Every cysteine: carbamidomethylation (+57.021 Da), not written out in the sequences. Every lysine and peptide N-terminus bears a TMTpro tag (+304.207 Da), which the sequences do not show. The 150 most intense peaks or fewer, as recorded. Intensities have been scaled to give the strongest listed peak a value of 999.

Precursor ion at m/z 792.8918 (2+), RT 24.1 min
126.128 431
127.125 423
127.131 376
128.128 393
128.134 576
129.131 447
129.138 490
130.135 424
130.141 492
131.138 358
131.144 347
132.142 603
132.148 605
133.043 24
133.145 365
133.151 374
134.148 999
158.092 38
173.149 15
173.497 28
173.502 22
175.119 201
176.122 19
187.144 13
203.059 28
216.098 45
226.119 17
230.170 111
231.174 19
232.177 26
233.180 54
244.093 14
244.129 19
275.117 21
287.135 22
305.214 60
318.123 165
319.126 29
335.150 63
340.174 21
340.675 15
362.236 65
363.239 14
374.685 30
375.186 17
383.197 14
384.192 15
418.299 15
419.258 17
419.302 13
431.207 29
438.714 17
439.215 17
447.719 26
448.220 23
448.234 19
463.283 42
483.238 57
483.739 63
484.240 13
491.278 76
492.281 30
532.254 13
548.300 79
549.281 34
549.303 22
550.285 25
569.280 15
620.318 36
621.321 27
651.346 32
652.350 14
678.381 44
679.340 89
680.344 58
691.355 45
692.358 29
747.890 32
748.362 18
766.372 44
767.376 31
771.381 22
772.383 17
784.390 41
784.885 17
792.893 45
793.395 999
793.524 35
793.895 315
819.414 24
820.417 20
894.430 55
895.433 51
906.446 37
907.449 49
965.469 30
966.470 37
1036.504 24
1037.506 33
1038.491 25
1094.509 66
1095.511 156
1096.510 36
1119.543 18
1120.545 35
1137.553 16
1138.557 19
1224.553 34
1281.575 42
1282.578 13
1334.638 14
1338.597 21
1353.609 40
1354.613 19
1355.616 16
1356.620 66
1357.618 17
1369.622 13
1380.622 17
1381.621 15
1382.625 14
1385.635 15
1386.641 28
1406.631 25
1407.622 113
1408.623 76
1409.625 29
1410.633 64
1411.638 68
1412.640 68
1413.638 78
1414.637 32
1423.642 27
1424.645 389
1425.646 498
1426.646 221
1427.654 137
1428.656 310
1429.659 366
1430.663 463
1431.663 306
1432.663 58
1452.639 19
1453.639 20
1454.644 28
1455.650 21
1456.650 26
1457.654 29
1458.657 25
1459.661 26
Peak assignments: [(175.12, "y1 +R"), (335.15, "y2 +C"), (448.23, "y3 +I"), (549.28, "y4 +T"), (620.32, "y5 +A"), (691.36, "y6 +A"), (819.41, "y7 +Q"), (906.45, "y8 +S"), (1094.51, "y10 +GM"), (362.24, "b1 +G"), (491.28, "b2 +E"), (548.30, "b3 +G"), (679.34, "b4 +M"), (766.37, "b5 +S"), (894.43, "b6 +Q"), (965.47, "b7 +A"), (1036.50, "b8 +A"), (1137.55, "b9 +T"), (158.09, "y1-NH3"), (318.12, "y2-NH3"), (431.21, "y3-NH3"), (532.25, "y4-NH3"), (748.36, "b5-H2O"), (1119.54, "b9-H2O"), (463.28, "a2"), (651.35, "a4"), (792.89, "prec²⁺"), (226.12, "internal-AAT-H2O"), (244.13, "internal-AAT"), (287.14, "internal-SQA"), (133.04, "imm C(cam)"), (305.21, "whole tag"), (126.13, "tag reporter"), (127.13, "tag reporter"), (127.13, "tag reporter"), (128.13, "tag reporter"), (128.13, "tag reporter"), (129.13, "tag reporter"), (129.14, "tag reporter"), (130.14, "tag reporter"), (130.14, "tag reporter"), (131.14, "tag reporter"), (131.14, "tag reporter"), (132.14, "tag reporter"), (132.15, "tag reporter"), (133.15, "tag reporter"), (133.15, "tag reporter"), (134.15, "tag reporter"), (176.12, "y1 iso1"), (319.13, "y2-NH3 iso1"), (363.24, "b1 iso1"), (492.28, "b2 iso1"), (549.30, "b3 iso1"), (550.29, "y4 iso1"), (621.32, "y5 iso1"), (652.35, "a4 iso1"), (680.34, "b4 iso1"), (692.36, "y6 iso1"), (767.38, "b5 iso1"), (820.42, "y7 iso1"), (895.43, "b6 iso1"), (1138.56, "b9 iso1")]
Match: GEGMSQAATICR, 0.99
Calculated monoisotopic mass: 1583.7721 Da
Mass error: -1.9 ppm
Share of listed intensity explained: 59%
Bond coverage: 11 of 11
From protein: Fumarylacetoacetase (Fah, P25093)
Protein positions: 305-316
Measured neutral mass: 1583.769 Da

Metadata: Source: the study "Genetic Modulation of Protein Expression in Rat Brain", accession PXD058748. Sample from Rattus norvegicus. Conditions of this sample: material: whole brain. The enzyme used for digestion was trypsin. Instrument: Orbitrap Fusion (fragmentation by HCD).